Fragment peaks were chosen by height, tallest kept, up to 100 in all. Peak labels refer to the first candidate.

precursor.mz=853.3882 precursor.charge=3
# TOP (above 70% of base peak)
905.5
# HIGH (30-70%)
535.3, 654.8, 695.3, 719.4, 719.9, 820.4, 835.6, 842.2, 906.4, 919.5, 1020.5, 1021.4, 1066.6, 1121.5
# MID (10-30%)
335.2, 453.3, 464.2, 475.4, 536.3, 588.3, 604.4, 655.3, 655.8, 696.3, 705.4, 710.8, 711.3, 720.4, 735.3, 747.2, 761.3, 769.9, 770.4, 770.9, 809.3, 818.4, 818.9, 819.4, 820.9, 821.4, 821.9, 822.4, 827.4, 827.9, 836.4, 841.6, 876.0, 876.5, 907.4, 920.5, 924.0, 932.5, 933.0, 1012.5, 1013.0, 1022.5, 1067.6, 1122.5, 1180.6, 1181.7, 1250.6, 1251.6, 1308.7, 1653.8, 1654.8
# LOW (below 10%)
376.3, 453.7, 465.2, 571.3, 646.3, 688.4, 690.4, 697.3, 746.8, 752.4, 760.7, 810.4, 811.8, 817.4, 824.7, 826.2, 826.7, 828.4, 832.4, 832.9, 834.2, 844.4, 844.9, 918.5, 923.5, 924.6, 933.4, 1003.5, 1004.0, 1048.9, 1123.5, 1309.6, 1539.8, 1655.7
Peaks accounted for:
m/z 905.5: y7
m/z 695.3: y5
m/z 719.4: b10^2+
m/z 919.5: b6
m/z 906.4: y7 M+1
m/z 1020.5: y8
m/z 535.3: y4
m/z 1066.6: b7
m/z 1121.5: y9
m/z 820.4: y13^2+ or b5
m/z 654.8: b9^2+
m/z 1021.4: y8 M+1
m/z 696.3: y5 M+1
m/z 1250.6: y10
m/z 335.2: y2
m/z 769.9: b11^2+
m/z 1067.6: b7 M+1
m/z 464.2: y3
m/z 1122.5: y9 M+1
m/z 920.5: b6 M+1
m/z 1654.8: b12 M+1
m/z 1653.8: b12
m/z 604.4: b3
m/z 932.5: b14^2+
m/z 475.4: b2
m/z 876.0: b13^2+
m/z 705.4: b4
m/z 1180.6: b8
m/z 818.4: b12-H2O^2+
m/z 827.4: b12^2+
m/z 1308.7: b9
m/z 536.3: y4 M+1
m/z 1251.6: y10 M+1
m/z 453.3: y7^2+
m/z 1012.5: b15^2+
m/z 1181.7: b8 M+1
m/z 746.8: y12^2+
m/z 1309.6: b9 M+1
m/z 376.3: b1
m/z 923.5: b14-H2O^2+
m/z 918.5: y15-H2O^2+
m/z 465.2: y3 M+1
Likeliest peptide: [TMTpro]-AVETDVM[Oxidation]NQETDPLC[Carbamidomethyl]AEC[Carbamidomethyl]R
Confidence: 99%
Other possibilities: none
Explained intensity: 61%
Bonds covered: 16 of 18
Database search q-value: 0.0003
Protein match: Pseudouridylate synthase RPUSD2 (RPUSD2, Q8IZ73)
Position in protein: 485-503
Residues the ladder does not order: D5-V6, C18-R19

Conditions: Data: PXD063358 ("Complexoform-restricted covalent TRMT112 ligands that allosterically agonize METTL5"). The sample material stems from Homo sapiens. Recorded for this sample: strain: Ramos; material: cells; extract: streptavidin enrichment of probe-labelled proteins (protein-directed ABPP); method: TMT multiplex, MS3, Orbitrap; multiplexed conditions: DMSO or competitors FWG-1A, FWG-1B, FWG-2A, FWG-2B (50 µM, 3 h) followed by alkyne probes FWG-3A, FWG-3B, FWG-4A, FWG-4B (10 µM, 1 h); fraction: 03. The digest was prepared with trypsin. Dissociation method: CID. Fragments were measured at unit resolution, so match them within 0.5 m/z.